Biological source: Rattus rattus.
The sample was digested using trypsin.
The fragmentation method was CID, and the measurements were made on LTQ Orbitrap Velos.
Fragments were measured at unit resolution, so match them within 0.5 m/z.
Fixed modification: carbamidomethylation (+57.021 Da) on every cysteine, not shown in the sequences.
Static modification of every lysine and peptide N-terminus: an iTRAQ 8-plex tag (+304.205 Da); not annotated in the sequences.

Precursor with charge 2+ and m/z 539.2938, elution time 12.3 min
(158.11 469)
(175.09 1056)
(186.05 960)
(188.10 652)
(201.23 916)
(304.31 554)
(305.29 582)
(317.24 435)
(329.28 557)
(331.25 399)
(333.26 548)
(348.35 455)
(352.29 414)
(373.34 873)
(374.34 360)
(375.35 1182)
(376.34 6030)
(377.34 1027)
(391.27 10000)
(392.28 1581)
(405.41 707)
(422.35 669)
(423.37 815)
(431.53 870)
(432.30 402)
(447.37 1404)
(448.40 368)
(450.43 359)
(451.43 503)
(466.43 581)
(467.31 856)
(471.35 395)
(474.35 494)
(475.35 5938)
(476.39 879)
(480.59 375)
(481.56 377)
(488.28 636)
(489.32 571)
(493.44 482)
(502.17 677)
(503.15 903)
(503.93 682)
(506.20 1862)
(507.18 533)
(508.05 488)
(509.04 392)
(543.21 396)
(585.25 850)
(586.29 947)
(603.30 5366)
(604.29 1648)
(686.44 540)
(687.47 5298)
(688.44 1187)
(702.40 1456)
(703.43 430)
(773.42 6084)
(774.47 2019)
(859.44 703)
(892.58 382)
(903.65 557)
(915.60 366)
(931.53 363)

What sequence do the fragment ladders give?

Given a precursor m/z of 539.2938 and a charge of 2+, the neutral mass equals 1076.573 Da.

y fragments, read from the C-terminus, starting with one water and one proton (19.018):
y1 175.09: +156.07 = R
y2 304.31: +129.22 = E
y3 391.27: +86.96 = S
y4 506.20: +114.93 = D
y5 603.30: +97.10 = P
y6 702.40: +99.10 = V
Taking the last y ion from MH+ leaves 375.18 = A with the terminal +304.21

Start at 1.007 (a proton) and follow the b series from the N-terminus:
b1 376.34: +375.33 = A with the terminal +304.21
b2 475.35: +99.01 = V
b4 687.47: +212.12 = perhaps D + P, or L/I + V (order unknown)
b5 774.47: +87.00 = S
b6 903.65: +129.18 = E
From the last b ion to the whole peptide (MH+, less water): 155.92 = R

matched_peptide = AVPDSER; calculated_mass = 1076.577 Da.

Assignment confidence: 98%
Peaks accounted for:
y1: 175.09
y2: 304.31
y3: 391.27
y4: 506.20
y5: 603.30
y6: 702.40
b1: 376.34
b2: 475.35
b4: 687.47
b5: 774.47
b6: 903.65
y1-NH3: 158.11
y4-H2O: 488.28
y5-H2O: 585.25
y5-NH3: 586.29
a1: 348.35
a2: 447.37
b1 13C: 377.34
y3 13C: 392.28
b2 13C: 476.39
y4 13C: 507.18
y5 13C: 604.29
b4 13C: 688.44
y6 13C: 703.43